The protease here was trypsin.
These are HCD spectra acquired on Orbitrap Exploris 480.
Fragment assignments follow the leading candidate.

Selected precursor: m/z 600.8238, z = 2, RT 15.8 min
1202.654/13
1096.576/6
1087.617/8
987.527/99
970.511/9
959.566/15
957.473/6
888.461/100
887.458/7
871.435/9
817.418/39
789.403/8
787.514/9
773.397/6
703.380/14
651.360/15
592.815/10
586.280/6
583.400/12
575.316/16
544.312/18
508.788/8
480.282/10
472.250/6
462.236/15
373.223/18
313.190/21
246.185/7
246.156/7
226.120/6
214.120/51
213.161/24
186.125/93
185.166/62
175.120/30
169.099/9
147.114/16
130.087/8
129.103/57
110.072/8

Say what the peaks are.
* 175.120 = y1 +R
* 246.156 = y2 +A
* 462.236 = y4 +SE
* 575.316 = y5 +L
* 703.380 = y6 +Q
* 817.418 = y7 +N
* 888.461 = y8 +A
* 987.527 = y9 +V
* 214.120 = b2 +NV
* 313.190 = b3 +V
* 871.435 = y8-NH3
* 970.511 = y9-NH3
* 186.125 = a2

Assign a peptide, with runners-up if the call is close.
  NVVANQLSEAR [99%]

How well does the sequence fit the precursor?
The expected m/z is 600.8202, making the error +6.0 ppm.

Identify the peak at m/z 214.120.
That's b2 at m/z 214.120, in other words the first 2 residues (NV), charge 1+.